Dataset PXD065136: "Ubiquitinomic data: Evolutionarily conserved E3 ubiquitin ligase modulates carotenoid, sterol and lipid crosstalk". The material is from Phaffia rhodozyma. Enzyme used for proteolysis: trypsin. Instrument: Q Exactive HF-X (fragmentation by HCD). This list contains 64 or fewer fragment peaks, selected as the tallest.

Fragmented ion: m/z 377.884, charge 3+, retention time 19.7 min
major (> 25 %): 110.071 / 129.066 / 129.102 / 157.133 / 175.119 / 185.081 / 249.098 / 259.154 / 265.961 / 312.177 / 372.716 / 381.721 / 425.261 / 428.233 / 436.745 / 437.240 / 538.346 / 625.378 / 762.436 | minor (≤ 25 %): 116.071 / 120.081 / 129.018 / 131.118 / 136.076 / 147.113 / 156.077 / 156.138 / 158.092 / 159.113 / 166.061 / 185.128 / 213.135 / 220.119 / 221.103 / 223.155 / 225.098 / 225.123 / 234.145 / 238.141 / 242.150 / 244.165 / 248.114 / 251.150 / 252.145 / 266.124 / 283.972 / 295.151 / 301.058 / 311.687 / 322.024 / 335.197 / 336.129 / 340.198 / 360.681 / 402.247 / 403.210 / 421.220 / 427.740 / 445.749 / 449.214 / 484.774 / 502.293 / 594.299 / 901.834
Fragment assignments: [(175.119, "y1 +R"), (312.177, "y2 +H"), (425.261, "y3 +I"), (213.135, "y3(2+)"), (538.346, "y4 +I"), (625.378, "y5 +S"), (762.436, "y6 +H"), (381.721, "y6(2+)"), (445.749, "y7(2+) +Q"), (502.293, "y8(2+) +I"), (335.197, "y8(3+)"), (129.066, "b2 +GA"), (242.150, "b3 +I"), (594.299, "b6 +QHS"), (158.092, "y1-17"), (295.151, "y2-17"), (372.716, "y6-18(2+)"), (436.745, "y7-18(2+)"), (437.240, "y7-17(2+)"), (157.133, "int. AI-28"), (185.128, "int. AI"), (223.155, "int. IH-28"), (225.098, "int. HS"), (251.150, "int. IH"), (266.124, "int. QH"), (110.071, "Imm-H")]
Call: GAIQHSIIHR
Chance of being right: 99%
Alternatives: -
Mods: none; Theoretical neutral mass: 1130.6309 Da; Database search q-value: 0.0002; Source protein: Puf family RNA-binding protein (A0A0F7SER2); Residues: 330-339; Taxon: Phaffia rhodozyma; Residues the ladder does not order: G1-A2